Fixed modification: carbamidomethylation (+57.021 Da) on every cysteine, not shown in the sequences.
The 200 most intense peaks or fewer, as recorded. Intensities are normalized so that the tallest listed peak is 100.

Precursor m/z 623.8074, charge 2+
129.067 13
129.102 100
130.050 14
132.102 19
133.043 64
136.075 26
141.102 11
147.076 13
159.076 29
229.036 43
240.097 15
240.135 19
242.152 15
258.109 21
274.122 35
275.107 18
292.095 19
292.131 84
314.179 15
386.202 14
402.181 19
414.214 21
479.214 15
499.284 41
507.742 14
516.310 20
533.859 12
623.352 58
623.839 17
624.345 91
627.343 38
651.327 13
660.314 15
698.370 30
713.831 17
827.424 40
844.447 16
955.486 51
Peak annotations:
132.10,y1 +L
292.13,y2 +C
386.20,b3 +KEQ
499.28,b4 +I
627.34,b5 +Q
314.18,b5²⁺
827.42,b7 +AE
414.21,b7²⁺
955.49,b8 +Q
274.12,y2-H2O
402.18,y3-H2O
240.14,b2-H2O
133.04,imm C(cam)
Ranking:
1. KEQIQAEQCL (99%)
Mods: only the fixed ones
Intensity explained: 41%
Bonds covered: 6 of 9
Protein: Rab GTPase-binding effector protein 1 (RABEP1, Q15276)
Protein positions: 710-719
Measured neutral mass: 1245.600 Da
Order not shown by the fragments: K1-Q3, A6-E7

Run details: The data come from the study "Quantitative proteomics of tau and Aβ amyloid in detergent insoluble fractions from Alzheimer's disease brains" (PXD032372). The sample analysed here came from Homo sapiens. Experimental condition: material: frontal cortex; clinical group: Alzheimer's disease. The proteins underwent Lys-N digestion. Fragmentation was carried out by HCD, with Orbitrap Eclipse as the instrument.